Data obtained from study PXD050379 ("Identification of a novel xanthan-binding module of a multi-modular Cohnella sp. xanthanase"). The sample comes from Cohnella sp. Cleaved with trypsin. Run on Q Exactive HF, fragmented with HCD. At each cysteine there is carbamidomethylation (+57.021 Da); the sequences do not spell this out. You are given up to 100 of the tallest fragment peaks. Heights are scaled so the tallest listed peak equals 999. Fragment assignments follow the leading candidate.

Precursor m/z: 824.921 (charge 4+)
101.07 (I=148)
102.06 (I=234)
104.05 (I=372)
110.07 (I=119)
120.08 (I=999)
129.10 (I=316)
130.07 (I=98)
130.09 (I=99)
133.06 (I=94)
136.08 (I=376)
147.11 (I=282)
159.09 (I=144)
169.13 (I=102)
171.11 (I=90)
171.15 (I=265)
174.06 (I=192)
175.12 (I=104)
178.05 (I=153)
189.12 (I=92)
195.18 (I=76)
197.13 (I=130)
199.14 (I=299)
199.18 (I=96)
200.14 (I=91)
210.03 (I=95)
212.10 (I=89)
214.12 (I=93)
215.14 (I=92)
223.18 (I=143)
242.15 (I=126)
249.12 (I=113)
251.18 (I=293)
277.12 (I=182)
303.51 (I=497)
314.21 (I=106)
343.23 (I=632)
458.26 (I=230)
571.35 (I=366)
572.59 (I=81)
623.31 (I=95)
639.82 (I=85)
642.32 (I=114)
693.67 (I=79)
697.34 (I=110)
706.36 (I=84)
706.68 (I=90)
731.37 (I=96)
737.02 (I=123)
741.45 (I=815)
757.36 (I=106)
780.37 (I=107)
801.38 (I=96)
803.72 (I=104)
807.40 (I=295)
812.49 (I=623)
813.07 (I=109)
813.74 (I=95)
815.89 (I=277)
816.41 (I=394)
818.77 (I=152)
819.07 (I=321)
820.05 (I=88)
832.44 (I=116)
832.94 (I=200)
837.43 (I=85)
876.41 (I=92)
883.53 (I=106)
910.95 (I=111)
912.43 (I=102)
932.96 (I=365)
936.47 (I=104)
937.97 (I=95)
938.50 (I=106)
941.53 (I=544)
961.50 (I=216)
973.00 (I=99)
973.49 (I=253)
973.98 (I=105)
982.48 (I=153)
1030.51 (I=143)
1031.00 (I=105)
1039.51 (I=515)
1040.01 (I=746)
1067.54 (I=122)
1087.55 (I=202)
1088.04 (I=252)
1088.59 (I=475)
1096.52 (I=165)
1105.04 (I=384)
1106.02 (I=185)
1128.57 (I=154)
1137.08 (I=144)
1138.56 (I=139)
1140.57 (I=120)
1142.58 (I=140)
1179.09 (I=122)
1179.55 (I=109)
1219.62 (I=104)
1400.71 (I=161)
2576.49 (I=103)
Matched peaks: 102.06 [imm. E] | 104.05 [imm. M] | 120.08 [imm. F] | 129.10 [y1-18] | 130.09 [y1-17] | 136.08 [imm. Y] | 147.11 [y1] | 159.09 [imm. W] | 169.13 [PV-28 internal] | 171.11 [GI internal] | 197.13 [PV internal] | 214.12 [VN internal] | 242.15 [AGI internal] | 249.12 [FE-28 internal] | 277.12 [FE internal] | 343.23 [y3] | 458.26 [y4] | 571.35 [y5] | 737.02 [b20(3+)] | 741.45 [y7] | 812.49 [y8] | 883.53 [b8] | 932.96 [b17(2+)] | 941.53 [y9] | 973.49 [b18-18(2+)] | 973.98 [b18-17(2+)] | 982.48 [b18(2+)] | 1030.51 [b19-18(2+)] | 1031.00 [b19-17(2+)] | 1039.51 [b19(2+)] | 1040.01 [b19(2+) 13C] | 1088.59 [y10] | 1096.52 [b20-17(2+)] | 1105.04 [b20(2+)] | 1219.62 [y11]
Sequence: LKKEEVGVGYNAATGEW[+31.9898]VNMFEAGIIDPVK
Est. probability: 0.35